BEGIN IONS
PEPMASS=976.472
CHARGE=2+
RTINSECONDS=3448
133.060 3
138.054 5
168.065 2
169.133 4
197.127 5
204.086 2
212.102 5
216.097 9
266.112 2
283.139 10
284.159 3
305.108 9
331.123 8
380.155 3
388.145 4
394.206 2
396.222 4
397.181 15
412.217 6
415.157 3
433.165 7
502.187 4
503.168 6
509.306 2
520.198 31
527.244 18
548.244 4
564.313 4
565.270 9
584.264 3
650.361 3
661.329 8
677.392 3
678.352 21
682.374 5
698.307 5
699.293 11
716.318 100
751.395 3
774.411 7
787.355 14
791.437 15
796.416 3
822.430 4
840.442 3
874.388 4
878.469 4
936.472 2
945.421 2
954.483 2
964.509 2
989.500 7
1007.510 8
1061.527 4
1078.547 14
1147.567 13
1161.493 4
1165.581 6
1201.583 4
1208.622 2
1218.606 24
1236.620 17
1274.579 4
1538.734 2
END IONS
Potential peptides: {"NPANPAILSEASAPVSQDGN": "99%"}
Modified residues: none; Chemical formula: C81H130N24O32; Explained intensity: 91%; Backbone bonds with an ion: 15 of 19; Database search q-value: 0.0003; Organism: Bos taurus; Precursor neutral mass: 1950.929 Da; Order not fixed by the main ion series: N1-P2, P5-A6, P14-V15, D18-G19
Marked peaks: y1 (133.060) | PV-CO internal (169.133) | PV internal (197.127) | b2 (212.102) | SQ internal (216.097) | b3-NH3 (266.112) | b3 (283.139) | PVS internal (284.159) | y3 (305.108) | SQD internal (331.123) | b4-NH3 (380.155) | SQDG internal (388.145) | NPAI internal (396.222) | b4 (397.181) | PVSQ internal (412.217) | y4-H2O (415.157) | y4 (433.165) | y5-H2O (502.187) | y5-NH3 (503.168) | y5 (520.198) | PVSQD internal (527.244) | b6-NH3 (548.244) | PANPAI internal (564.313) | b6 (565.270) | PVSQDG internal (584.264) | a7 (650.361) | b7-NH3 (661.329) | b7 (678.352) | y7-H2O (698.307) | y7-NH3 (699.293) | y7 (716.318) | b8-NH3 (774.411) | y8 (787.355) | b8 (791.437) | y9 (874.388) | b9 (878.469) | y10 (945.421) | b10-H2O (989.500) | b10 (1007.510) | b11-NH3 (1061.527) | b11 (1078.547) | b12-H2O (1147.567) | y12 (1161.493) | b12 (1165.581) | a13 (1208.622) | b13-H2O (1218.606) | b13 (1236.620) | y13 (1274.579) | y16-NH3 (1538.734)

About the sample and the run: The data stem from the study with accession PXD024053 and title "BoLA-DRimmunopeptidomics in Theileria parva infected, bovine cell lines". This one is from Bos taurus. Undigested sample; no protease applied.